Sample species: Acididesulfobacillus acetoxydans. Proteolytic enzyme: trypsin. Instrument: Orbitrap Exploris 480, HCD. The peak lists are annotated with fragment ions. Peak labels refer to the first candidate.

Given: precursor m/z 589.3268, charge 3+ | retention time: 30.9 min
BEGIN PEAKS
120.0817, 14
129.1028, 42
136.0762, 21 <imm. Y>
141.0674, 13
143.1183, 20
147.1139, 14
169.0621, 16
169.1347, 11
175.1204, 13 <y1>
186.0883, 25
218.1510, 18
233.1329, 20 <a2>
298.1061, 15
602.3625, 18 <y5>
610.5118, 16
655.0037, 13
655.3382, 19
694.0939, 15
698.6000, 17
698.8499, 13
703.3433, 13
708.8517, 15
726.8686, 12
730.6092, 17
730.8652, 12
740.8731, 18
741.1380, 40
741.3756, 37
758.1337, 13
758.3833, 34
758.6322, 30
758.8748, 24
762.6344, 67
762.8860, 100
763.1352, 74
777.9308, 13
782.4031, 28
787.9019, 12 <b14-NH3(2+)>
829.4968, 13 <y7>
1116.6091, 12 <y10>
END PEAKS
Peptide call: M[Oxidation]LYLLDTANLADIKR (probable, 90%)
Mods: oxidation on M1; Formula: C78H132N20O24S; Calculated monoisotopic mass: 1764.9444 Da; Precursor error: +8.0 ppm; Matched intensity: 12%; Bonds covered: 4 of 14; From protein: Transaldolase (DEACI_0758, A0A8S0W1Y0); Measured neutral mass: 1764.959 Da; Stretches of unproven order: M1-L5, D6-A8, N9-L10, A11-K14